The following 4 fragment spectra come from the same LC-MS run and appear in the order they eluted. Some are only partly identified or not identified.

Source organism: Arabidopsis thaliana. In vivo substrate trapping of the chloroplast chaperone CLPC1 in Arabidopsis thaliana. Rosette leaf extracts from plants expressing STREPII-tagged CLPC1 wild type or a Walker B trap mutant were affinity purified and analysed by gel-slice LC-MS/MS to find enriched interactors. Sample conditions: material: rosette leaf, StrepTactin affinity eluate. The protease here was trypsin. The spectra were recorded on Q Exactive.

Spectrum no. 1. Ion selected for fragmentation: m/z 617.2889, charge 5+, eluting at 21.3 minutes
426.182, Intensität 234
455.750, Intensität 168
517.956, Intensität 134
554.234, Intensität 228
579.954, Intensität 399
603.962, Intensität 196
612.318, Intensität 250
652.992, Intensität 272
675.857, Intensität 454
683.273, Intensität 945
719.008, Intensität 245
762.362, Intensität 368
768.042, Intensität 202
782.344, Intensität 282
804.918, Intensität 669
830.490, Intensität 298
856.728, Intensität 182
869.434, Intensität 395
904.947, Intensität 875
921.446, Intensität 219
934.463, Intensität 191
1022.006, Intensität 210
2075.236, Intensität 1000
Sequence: SHNSQEVEESFAEEEFRHPTVHSIEK (90%)
Calculated mass: 3081.4064 Da
Matched intensity: 55%
Cleavages seen: 9 of 25
Fragment ions: 455.750 is y8²⁺ | 554.234 is b5 | 579.954 is y14³⁺ | 675.857 is y11²⁺ | 683.273 is b6 | 782.344 is b7 | 804.918 is y13²⁺ | 869.434 is y14²⁺ | 904.947 is y15²⁺ | 1022.006 is y17²⁺

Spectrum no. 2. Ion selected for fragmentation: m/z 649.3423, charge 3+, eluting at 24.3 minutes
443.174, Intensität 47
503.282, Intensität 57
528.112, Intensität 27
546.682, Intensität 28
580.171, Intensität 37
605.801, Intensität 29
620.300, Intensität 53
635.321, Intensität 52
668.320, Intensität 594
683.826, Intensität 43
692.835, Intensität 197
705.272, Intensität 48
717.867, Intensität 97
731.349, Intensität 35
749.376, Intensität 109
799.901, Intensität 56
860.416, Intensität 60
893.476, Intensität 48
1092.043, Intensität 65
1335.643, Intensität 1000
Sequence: IIADVVPSEEFDKN[+0.9840]AGIK (85%)
Calculated mass: 1945.0044 Da
Matched intensity: 73%
Cleavages seen: 5 of 17
Fragment ions: 443.174 is internal PSEE | 503.282 is y5 | 668.320 is y12²⁺ | 705.272 is internal PSEEFD | 717.867 is y13²⁺ | 860.416 is y16²⁺ | 893.476 is y8 | 1335.643 is y12

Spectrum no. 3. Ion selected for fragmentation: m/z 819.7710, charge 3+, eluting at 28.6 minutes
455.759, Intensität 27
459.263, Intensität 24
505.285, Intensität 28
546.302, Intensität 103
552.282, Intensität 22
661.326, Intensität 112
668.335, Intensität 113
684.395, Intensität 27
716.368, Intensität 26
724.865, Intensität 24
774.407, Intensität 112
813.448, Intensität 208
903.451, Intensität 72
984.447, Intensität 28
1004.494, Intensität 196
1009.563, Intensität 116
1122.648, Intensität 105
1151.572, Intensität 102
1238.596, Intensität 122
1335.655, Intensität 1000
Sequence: [+57.0215]-GKAALSVEPVLPSFTEIDSGNLR (35%); else GK[+57.0215]AALSVEPVLPSFTEIDSGNLR (35%)
These differ only in where the modification sits.
Fragment ions (best match): 455.759 is b9²⁺ | 459.263 is y4 | 505.285 is b10²⁺ | 546.302 is y5 | 661.326 is y6 | 668.335 is y12²⁺ | 684.395 is b7 | 716.368 is y13-NH3²⁺ | 724.865 is y13²⁺ | 774.407 is y7 | 813.448 is b8 | 903.451 is y8 | 1004.494 is y9 | 1009.563 is b10 | 1122.648 is b11 | 1151.572 is y10 | 1238.596 is y11 | 1335.655 is y12

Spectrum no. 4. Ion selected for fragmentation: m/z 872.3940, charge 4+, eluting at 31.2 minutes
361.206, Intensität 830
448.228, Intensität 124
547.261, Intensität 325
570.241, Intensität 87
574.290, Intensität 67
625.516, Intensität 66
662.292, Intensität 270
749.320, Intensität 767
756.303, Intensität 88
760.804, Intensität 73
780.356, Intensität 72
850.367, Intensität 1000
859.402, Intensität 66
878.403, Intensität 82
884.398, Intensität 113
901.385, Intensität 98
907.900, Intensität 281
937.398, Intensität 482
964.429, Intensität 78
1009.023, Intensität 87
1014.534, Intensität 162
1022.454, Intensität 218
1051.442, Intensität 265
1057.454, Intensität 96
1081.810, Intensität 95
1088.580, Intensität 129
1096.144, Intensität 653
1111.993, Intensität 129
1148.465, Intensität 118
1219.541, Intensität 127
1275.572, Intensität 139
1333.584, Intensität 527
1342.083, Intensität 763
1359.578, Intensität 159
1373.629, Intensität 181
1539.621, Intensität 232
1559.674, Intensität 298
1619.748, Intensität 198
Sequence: SLSDSWKPLEDDADLFKDC[+57.0215]VNNSTSDADWR (90%)
Calculated mass: 3485.5318 Da
Matched intensity: 74%
Cleavages seen: 14 of 29
Protein's organism: Arabidopsis thaliana
Fragment ions: 547.261 is y4 | 570.241 is internal PLEDD | 662.292 is y5 | 749.320 is y6 | 780.356 is b14²⁺ | 850.367 is y7 | 884.398 is b8-NH3 | 907.900 is y15²⁺ | 937.398 is y8 | 964.429 is y16²⁺ | 1014.534 is b9 | 1051.442 is y9 | 1057.454 is y18²⁺ | 1096.144 is y28³⁺ | 1111.993 is b19²⁺ | 1148.465 is y10-NH3 | 1275.572 is b22²⁺ | 1333.584 is y23-NH3²⁺ | 1342.083 is y23²⁺ | 1373.629 is b12 | 1539.621 is y13 | 1559.674 is b14